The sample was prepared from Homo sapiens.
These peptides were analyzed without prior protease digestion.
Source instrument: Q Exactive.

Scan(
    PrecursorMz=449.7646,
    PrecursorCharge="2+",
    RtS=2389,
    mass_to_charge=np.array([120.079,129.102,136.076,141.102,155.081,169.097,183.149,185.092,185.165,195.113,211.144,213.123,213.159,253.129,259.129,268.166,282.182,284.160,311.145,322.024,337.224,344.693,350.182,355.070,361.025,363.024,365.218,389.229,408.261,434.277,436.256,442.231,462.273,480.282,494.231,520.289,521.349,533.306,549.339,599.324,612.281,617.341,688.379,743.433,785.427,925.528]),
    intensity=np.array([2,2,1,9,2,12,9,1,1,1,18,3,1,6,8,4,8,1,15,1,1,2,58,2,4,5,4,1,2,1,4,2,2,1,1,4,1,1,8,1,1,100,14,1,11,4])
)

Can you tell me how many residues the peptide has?
It contains 9 residues.

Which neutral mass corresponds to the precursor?
Neutral mass: 897.515 Da; formula: (m/z − 1.00728) × 2.

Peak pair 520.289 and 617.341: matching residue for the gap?
The observed gap, 97.052, agrees with the residue mass of proline (P), 97.053.

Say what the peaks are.
253.129: y2, 350.182: y3, 520.289: y5, 617.341: y6, 688.379: y7, 344.693: y7(2+), 785.427: y8, 211.144: b2, 282.182: b3, 436.256: b5, 549.339: b6, 183.149: a2, 408.261: a5, 521.349: a6, 141.102: PA-CO internal, 155.081: PG internal, 169.097: PA internal, 195.113: PP internal, 268.166: PGL internal, 365.218: PGLP internal, 462.273: PGLPP internal, 533.306: PAPGLP internal

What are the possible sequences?
LPAPGLPPH
Match confidence: near certain, 99%

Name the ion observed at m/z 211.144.
Assignment for m/z 211.144: b2, i.e. the first 2 residues (LP), charge 1+.